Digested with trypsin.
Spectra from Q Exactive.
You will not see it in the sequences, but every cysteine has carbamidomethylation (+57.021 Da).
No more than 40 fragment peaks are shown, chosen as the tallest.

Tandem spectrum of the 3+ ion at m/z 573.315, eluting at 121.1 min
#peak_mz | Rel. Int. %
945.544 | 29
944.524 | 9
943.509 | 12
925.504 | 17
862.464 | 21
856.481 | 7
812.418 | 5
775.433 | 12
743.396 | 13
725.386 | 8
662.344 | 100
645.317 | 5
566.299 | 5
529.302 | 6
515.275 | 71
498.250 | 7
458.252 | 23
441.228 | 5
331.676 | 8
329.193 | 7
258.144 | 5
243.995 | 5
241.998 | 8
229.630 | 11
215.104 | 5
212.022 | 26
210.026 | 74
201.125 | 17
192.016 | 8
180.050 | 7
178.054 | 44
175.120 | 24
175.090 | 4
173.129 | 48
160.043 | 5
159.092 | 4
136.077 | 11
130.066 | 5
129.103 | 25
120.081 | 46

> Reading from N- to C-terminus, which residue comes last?
R, arginine.

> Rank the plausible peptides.
VDLKGETLSIFGPWR (confidence 99%)

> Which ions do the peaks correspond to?
175.120 y1; 458.252 y3; 229.630 y3 2+; 515.275 y4; 258.144 y4 2+; 662.344 y5; 331.676 y5 2+; 775.433 y6; 862.464 y7; 215.104 b2; 743.396 b7; 856.481 b8; 943.509 b9; 441.228 y3-NH3; 498.250 y4-NH3; 645.317 y5-NH3; 725.386 b7-H2O; 925.504 b9-H2O; 173.129 int LS-CO; 201.125 int LS; 120.081 immonium F; 159.092 immonium W

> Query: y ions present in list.
y1, y3, y4, y5, y6 and y7.

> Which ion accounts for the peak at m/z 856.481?
m/z 856.481 is assigned as b8, that is, the first 8 residues (VDLKGETL), charge 1+.

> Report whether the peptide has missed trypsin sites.
1 left uncut: after K4.